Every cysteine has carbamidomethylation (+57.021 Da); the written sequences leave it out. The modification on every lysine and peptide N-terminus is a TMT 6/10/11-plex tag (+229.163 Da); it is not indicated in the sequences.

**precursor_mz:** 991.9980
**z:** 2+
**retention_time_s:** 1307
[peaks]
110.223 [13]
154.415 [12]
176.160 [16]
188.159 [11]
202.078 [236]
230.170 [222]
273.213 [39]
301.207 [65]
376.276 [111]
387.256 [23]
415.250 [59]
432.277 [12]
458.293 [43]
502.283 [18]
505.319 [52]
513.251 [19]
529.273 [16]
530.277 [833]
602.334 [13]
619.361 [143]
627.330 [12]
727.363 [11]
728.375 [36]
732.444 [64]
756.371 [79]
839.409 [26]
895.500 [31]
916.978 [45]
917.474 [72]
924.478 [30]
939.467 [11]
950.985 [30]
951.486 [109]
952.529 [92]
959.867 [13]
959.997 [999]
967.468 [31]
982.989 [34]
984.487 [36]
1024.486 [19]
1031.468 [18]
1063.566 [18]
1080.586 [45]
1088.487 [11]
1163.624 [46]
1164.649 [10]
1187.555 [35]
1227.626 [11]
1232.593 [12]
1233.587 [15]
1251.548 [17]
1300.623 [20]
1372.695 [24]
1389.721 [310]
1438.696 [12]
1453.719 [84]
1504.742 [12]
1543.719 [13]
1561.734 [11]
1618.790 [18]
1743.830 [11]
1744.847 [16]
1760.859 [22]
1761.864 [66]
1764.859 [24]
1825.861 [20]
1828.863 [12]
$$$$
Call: ANDPEM(ox)QGYINEK
Posterior probability: 0.99
PTMs: oxidation on M6
Molecular formula: C79[13C]8H137N19[15N]2O29S
Precursor error: -0.3 ppm
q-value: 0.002
Order not fixed by the main ion series: none
Fragment matches:
* 376.276 = y1
* 505.319 = y2
* 619.361 = y3
* 732.444 = y4
* 895.500 = y5
* 952.529 = y6
* 1080.586 = y7
* 1227.626 = y8
* 1453.719 = y10
* 727.363 = y10 2+
* 301.207 = b1
* 415.250 = b2
* 530.277 = b3
* 627.330 = b4
* 756.371 = b5
* 1031.468 = b7
* 1088.487 = b8
* 1251.548 = b9
* 602.334 = y3-NH3
* 1063.566 = y7-NH3
* 1163.624 = y8-CH4SO
* 1389.721 = y10-CH4SO
* 1504.742 = y11-CH4SO
* 1618.790 = y12-CH4SO
* 513.251 = b3-NH3
* 839.409 = b6-CH4SO
* 967.468 = b7-CH4SO
* 1024.486 = b8-CH4SO
* 1187.555 = b9-CH4SO
* 1543.719 = b12-CH4SO
* 273.213 = a1
* 387.256 = a2
* 502.283 = a3
* 728.375 = a5
* 959.997 = prec-CH4SO 2+
* 982.989 = prec-H2O 2+
* 230.170 = tag ion

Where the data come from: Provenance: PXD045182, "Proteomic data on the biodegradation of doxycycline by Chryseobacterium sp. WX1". The sample material stems from Chryseobacterium sp. P567. Recorded for this sample: strain: WX1; material: cells; time: 24 h; medium: doxycycline degradation medium. For digestion, trypsin was used. Peptides were fragmented with HCD and the spectra were recorded on Orbitrap Exploris 480.